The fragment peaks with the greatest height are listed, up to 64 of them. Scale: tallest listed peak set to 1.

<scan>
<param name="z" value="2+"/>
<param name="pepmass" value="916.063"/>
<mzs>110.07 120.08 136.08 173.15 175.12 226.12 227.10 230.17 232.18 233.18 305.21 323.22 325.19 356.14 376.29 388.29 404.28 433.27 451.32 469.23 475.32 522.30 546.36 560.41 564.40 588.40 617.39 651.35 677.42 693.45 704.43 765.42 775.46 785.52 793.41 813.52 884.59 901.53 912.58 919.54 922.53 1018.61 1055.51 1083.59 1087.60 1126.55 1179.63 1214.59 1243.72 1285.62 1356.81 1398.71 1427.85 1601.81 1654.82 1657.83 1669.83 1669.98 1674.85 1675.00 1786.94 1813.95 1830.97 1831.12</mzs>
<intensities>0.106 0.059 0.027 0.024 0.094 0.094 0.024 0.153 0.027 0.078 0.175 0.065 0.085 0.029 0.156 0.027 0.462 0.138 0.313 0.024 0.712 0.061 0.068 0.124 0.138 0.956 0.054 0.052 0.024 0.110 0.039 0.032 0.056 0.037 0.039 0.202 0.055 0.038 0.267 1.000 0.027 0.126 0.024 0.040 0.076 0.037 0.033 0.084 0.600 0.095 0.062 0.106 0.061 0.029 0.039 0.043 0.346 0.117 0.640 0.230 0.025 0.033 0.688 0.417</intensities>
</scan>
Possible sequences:
1) [TMTpro]-VALPQVPEELK[TMTpro]: 99%
Theoretical neutral mass: 1830.1112 Da; Explained intensity: 61%; Cleavages seen: 8 of 10; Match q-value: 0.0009; Protein: Microtubule-associated protein (MAP4, A0A9F5IVT9); Precursor neutral mass: 1830.111 Da; Cleavage: one end was not made by the enzyme; Order taken from the database: P4-Q5, P7-E8
Explained peaks: 226.12: internal PQ, 227.10: internal PE, 305.21: intact tag, 325.19: internal PQV, 356.14: internal PEE, 376.29: a1, 404.28: b1, 451.32: y1, 469.23: internal PEEL, 475.32: b2, 560.41: a3, 564.40: y2, 588.40: b3, 693.45: y3, 785.52: a5, 813.52: b5, 884.59: a6, 901.53: y5-H2O, 912.58: b6, 919.54: y5, 1018.61: y6, 1243.72: y8, 1356.81: y9, 1427.85: y10, 1831.12: p

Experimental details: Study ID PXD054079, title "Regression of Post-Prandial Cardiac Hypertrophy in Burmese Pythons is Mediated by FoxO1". The sample was prepared from Python bivittatus. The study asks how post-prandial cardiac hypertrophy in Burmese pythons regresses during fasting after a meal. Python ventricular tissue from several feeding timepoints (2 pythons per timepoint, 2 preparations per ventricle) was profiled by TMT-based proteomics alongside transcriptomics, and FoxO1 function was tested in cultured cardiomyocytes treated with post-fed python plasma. The sample: material: heart ventricle tissue; mixed: pooled feeding timepoints (TMT multiplex). The protease here was trypsin. The instrument was Q Exactive HF-X. The peak lists were processed by MaxQuant, which moves fragments of known charge to their 1+ m/z.